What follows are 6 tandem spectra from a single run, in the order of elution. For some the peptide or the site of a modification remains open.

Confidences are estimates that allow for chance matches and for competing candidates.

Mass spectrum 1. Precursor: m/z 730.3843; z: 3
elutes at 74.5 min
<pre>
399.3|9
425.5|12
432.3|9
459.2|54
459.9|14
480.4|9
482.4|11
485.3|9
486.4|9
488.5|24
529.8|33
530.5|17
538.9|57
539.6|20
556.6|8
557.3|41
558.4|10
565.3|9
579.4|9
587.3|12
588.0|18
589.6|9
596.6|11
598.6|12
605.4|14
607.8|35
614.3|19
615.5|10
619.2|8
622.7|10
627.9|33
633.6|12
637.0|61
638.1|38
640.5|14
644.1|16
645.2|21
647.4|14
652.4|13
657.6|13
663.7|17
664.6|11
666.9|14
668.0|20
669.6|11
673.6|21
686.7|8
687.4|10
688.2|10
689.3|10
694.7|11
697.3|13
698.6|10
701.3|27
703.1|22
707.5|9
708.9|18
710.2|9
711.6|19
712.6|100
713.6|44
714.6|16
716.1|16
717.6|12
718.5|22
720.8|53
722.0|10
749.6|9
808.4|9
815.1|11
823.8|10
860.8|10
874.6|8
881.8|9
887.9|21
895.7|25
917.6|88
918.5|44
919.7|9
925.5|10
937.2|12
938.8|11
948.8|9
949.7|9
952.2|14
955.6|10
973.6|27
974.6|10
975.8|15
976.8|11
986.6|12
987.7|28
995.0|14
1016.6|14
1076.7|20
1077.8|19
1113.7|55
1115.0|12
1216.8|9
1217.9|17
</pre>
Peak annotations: 917.6 [y8] | 1016.6 [y9] | 1113.7 [y10] | 557.3 [y10++] | 607.8 [y11++] | 955.6 [y17++] | 652.4 [b6] | 1076.7 [b10] | 538.9 [b10++] | 637.0 [b12++] | 627.9 [b12-H2O++] | 720.8 [y13++ or b14++] | 749.6 [y6 or b7] | 918.5 [y8 isotope]
Ranked matches: {"AHAKEDPLLTPVPASENPFR": "90%"}
Matched intensity: 28% | Backbone bonds with an ion: 6 of 19

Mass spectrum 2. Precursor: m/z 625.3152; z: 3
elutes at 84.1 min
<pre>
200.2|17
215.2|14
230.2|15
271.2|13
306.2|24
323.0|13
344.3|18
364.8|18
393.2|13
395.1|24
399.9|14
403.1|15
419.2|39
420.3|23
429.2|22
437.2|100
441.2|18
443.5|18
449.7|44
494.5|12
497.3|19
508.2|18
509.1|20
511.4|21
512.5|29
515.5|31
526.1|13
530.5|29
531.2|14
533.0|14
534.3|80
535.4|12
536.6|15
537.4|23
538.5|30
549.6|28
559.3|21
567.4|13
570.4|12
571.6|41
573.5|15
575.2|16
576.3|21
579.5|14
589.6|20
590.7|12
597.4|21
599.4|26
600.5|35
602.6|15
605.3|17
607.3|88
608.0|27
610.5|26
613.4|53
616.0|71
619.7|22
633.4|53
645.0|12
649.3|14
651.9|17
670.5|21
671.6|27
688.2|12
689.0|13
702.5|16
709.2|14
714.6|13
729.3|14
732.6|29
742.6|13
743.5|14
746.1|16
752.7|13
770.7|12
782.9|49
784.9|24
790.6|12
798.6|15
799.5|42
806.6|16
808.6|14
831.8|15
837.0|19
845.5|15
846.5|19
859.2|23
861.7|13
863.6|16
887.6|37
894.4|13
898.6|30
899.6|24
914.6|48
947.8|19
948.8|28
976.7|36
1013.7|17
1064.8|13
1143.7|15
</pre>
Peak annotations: 306.2 [y2] | 419.2 [y3] | 534.3 [y4] | 633.4 [y5] | 732.6 [y6] | 861.7 [y7] | 976.7 [y8] | 538.5 [y9++] | 702.5 [y12++] | 599.4 [b5] | 670.5 [b6] | 799.5 [b7] | 898.6 [b8] | 449.7 [b8++] | 1013.7 [b9] | 535.4 [y4 isotope]
Ranked matches: {"LQQTQAQ(deam)VDEVVDIMR": "40%", "LQQTQ(deam)AQVDEVVDIMR": "35%", "LQ(deam)QTQAQVDEVVDIMR": "10%", "LQQ(deam)TQAQVDEVVDIMR": "5%"}
Positional isomers that this scan does not fully resolve.

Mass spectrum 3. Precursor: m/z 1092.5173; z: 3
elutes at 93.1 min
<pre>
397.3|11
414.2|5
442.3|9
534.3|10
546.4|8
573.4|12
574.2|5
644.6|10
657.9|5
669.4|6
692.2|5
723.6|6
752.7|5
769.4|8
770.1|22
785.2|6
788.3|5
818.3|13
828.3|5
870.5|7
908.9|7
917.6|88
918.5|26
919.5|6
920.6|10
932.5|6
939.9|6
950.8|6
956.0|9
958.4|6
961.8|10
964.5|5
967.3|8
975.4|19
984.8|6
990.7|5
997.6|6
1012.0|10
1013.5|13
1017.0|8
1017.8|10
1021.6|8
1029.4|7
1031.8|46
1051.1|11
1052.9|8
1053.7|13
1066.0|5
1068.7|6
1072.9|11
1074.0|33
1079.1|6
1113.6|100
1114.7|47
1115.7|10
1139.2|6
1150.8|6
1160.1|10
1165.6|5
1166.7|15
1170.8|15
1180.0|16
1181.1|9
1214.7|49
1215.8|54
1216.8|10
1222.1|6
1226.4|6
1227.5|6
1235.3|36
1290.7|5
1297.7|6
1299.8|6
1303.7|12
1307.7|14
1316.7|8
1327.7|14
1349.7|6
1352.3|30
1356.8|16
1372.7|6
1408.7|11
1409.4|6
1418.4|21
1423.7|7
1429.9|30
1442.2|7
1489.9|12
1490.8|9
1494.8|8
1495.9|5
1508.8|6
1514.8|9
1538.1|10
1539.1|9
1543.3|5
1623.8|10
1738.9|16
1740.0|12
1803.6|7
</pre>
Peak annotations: 917.6 [y8] | 1113.6 [y10] | 1214.7 [y11] | 1327.7 [y12] | 769.4 [y14++] | 956.0 [y17++] | 1235.3 [y22++] | 1316.7 [y23++] | 1352.3 [y24++] | 442.3 [b5] | 573.4 [b6] | 958.4 [b9] | 1494.8 [b14] | 1623.8 [b15] | 1738.9 [b16] | 975.4 [b18++] | 1031.8 [b19++] | 1180.0 [b22++] | 1408.7 [y25-H2O++] | 1307.7 [b25++ or y23-H2O++] | 1114.7 [y10 isotope] | 1495.9 [b14 isotope] | 1740.0 [b16 isotope]
Ranked matches: {"AAADLMAYC(triox)EAHAKEDPLLTPVPASENPFR": "85%"}
Matched intensity: 44% | Backbone bonds with an ion: 13 of 29

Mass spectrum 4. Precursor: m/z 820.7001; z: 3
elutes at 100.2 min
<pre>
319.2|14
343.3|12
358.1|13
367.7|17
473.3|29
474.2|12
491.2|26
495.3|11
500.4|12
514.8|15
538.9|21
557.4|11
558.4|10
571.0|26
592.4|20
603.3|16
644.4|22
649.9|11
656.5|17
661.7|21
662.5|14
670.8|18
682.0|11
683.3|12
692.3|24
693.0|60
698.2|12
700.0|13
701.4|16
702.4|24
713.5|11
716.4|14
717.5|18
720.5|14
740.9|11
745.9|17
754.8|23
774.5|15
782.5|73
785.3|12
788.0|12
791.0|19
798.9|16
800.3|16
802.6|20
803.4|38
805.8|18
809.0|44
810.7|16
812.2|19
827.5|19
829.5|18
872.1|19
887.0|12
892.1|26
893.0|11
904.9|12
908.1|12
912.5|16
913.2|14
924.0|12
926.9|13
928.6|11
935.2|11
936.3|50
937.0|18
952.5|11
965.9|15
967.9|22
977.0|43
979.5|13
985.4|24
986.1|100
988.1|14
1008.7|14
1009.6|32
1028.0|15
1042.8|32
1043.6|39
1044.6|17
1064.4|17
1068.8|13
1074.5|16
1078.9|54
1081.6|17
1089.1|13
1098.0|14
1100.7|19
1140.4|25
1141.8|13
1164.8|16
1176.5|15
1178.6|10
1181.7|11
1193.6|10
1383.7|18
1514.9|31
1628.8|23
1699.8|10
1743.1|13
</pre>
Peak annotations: 491.2 [y5] | 500.4 [b5] | 698.2 [b7] | 827.5 [b8] | 1140.4 [b11] | 571.0 [b11++] | 1383.7 [b13] | 692.3 [b13++] | 1514.9 [b14] | 936.3 [b17++] | 1042.8 [b19++] | 1078.9 [b20++] | 1164.8 [b22++] | 1009.6 [b10-H2O]
Ranked matches: {"SLGQNPTEAELQDMINEVDADGN": "90%"}
Matched intensity: 19% | Backbone bonds with an ion: 11 of 22

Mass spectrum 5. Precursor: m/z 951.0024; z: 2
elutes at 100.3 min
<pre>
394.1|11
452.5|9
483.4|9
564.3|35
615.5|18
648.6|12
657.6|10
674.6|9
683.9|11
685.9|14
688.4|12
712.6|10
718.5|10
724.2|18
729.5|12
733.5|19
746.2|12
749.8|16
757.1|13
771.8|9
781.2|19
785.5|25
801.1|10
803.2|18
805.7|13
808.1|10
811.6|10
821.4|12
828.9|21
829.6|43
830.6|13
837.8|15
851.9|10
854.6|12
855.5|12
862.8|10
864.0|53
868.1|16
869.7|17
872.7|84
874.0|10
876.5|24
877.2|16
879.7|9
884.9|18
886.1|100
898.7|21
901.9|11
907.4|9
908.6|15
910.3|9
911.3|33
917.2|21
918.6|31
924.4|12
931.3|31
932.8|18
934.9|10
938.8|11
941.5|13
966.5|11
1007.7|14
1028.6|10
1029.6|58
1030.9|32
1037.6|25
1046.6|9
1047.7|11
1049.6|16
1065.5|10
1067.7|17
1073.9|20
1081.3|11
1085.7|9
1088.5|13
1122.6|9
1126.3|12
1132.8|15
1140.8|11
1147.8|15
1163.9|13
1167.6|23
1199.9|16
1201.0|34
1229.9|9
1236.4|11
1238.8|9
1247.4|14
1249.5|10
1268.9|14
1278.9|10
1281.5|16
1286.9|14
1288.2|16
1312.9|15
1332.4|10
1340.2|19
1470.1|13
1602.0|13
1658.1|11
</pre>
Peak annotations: 829.6 [y7] | 1029.6 [y9] | 1199.9 [y11] | 1286.9 [y12] | 615.5 [b7] | 872.7 [b10] | 1201.0 [b13] | 483.4 [y4-H2O] | 854.6 [b10-H2O] | 855.5 [b10-NH3] | 941.5 [b11-H2O] | 830.6 [y7 isotope]
Ranked matches: {"SAAASNLSGLSLQEAQQIL": "45%"}

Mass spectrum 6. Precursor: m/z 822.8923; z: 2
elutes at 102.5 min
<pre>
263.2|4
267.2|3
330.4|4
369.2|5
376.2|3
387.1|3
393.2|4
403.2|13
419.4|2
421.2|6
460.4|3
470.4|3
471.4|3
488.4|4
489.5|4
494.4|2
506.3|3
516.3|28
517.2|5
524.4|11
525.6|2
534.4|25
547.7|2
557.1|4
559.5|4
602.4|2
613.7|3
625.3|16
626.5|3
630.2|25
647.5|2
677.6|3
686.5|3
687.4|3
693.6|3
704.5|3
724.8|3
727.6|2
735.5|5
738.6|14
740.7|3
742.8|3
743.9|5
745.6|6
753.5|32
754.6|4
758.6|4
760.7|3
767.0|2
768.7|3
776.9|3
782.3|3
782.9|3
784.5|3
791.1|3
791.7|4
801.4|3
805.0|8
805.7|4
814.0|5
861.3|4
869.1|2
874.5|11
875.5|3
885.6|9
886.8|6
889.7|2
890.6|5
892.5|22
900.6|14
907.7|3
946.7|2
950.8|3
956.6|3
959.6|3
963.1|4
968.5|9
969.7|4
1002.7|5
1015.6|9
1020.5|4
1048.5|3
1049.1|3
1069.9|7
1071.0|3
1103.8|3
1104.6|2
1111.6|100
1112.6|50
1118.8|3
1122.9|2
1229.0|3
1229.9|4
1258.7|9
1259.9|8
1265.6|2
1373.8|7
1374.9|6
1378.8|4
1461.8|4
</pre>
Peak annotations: 393.2 [y3] | 524.4 [y4] | 625.3 [y5] | 738.6 [y6] | 885.6 [y7] | 1111.6 [y9] | 1258.7 [y10] | 630.2 [y10++] | 1373.8 [y11] | 534.4 [b5] | 907.7 [b8] | 1020.5 [b9] | 516.3 [b5-H2O] | 1002.7 [b9-H2O] | 1103.8 [b10-H2O] | 517.2 [b5-H2O isotope] | 886.8 [y7 isotope] | 1112.6 [y9 isotope] | 1374.9 [y11 isotope]
Ranked matches: {"GTIDFPEFLTMM(ox)AR": "90%", "GTIDFPEFLTM(ox)MAR": "10%"}
Positional isomers that this scan does not fully resolve.
Matched intensity: 47% | Backbone bonds with an ion: 8 of 13

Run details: Organism(s): Homo sapiens. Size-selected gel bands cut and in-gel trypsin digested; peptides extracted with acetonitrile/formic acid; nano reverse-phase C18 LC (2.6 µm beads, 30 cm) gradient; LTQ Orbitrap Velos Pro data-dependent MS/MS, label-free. Sample conditions: material: neurons. Digestion of the proteins employed trypsin. Instrument: LTQ Orbitrap Velos (fragmentation by CID). Expect fragment mass errors of up to 0.5 m/z.